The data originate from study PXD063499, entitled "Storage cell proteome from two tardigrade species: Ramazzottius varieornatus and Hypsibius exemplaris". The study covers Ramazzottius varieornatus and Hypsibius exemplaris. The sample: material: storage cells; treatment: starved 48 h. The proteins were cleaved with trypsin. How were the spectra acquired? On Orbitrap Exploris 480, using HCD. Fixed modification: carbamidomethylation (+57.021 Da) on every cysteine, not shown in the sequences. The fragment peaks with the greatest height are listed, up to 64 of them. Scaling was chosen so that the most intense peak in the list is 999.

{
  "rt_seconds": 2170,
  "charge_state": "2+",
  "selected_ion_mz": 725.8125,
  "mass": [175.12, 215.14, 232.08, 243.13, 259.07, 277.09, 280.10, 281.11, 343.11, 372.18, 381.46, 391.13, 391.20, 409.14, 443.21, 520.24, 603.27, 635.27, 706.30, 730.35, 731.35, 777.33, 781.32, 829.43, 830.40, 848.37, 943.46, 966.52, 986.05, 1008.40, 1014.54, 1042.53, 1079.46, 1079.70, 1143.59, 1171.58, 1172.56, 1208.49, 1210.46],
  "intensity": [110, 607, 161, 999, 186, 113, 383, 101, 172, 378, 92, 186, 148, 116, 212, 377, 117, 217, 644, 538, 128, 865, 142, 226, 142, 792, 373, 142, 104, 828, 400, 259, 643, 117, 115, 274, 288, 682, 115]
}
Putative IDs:
* LEEACAAADESER | very high
Chemical formula: C56H91N17O26S
Monoisotopic mass: 1449.6042 Da
Precursor error: +4.3 ppm
Matched intensity: 61%
Neutral mass: 1449.610 Da
Stretches of unproven order: L1-E2, S11-E12
Assignments: 175.12 is y1 | 391.20 is y3 | 520.24 is y4 | 635.27 is y5 | 706.30 is y6 | 777.33 is y7 | 848.37 is y8 | 1008.40 is y9 | 1079.46 is y10 | 1208.49 is y11 | 243.13 is b2 | 372.18 is b3 | 443.21 is b4 | 215.14 is a2 | 232.08 is int. AC